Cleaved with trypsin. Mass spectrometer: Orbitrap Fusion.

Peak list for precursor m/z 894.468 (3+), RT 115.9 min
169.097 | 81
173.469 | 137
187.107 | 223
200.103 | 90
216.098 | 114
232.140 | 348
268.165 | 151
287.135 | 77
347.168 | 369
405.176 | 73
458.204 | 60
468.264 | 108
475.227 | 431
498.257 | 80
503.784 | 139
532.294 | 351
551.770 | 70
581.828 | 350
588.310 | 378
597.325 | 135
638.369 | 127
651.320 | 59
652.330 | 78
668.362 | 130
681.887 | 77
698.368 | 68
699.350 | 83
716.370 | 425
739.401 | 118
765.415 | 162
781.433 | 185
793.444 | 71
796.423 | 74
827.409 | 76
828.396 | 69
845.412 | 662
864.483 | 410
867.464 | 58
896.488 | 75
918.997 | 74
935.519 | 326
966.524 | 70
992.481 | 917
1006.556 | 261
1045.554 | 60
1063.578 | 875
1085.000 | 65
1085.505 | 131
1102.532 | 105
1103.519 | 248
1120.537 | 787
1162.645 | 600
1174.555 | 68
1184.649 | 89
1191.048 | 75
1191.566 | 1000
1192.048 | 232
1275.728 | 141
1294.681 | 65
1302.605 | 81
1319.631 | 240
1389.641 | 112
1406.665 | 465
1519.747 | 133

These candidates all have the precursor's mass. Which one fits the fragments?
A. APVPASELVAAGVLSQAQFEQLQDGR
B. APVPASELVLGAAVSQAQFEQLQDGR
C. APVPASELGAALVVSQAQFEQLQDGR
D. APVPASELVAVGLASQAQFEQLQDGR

Choose A, APVPASELVAAGVLSQAQFEQLQDGR. The number of matched b and y ions is 22 for A, 17 for B, 16 for C and 18 for D.

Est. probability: 95%
Peak labels: b2 at 169.097 | int. QA at 200.103 | int. SQ at 216.098 | y2 at 232.140 | b3 at 268.165 | int. SQA at 287.135 | y3 at 347.168 | int. QFE at 405.176 | y4-NH3 at 458.204 | y4 at 475.227 | int. PASEL at 498.257 | y9-H2O++ at 551.770 | y5 at 588.310 | int. PASELV at 597.325 | y11-H2O++ at 651.320 | b7 at 652.330 | y6 at 716.370 | b8 at 765.415 | y7 at 845.412 | b9 at 864.483 | b10 at 935.519 | y8 at 992.481 | b11 at 1006.556 | b12 at 1063.578 | y9-H2O at 1102.532 | y9-NH3 at 1103.519 | y9 at 1120.537 | b13 at 1162.645 | y10-NH3 at 1174.555 | y10 at 1191.566 | b14 at 1275.728 | y11-NH3 at 1302.605 | y11 at 1319.631 | y12-NH3 at 1389.641 | y12 at 1406.665 | y13 at 1519.747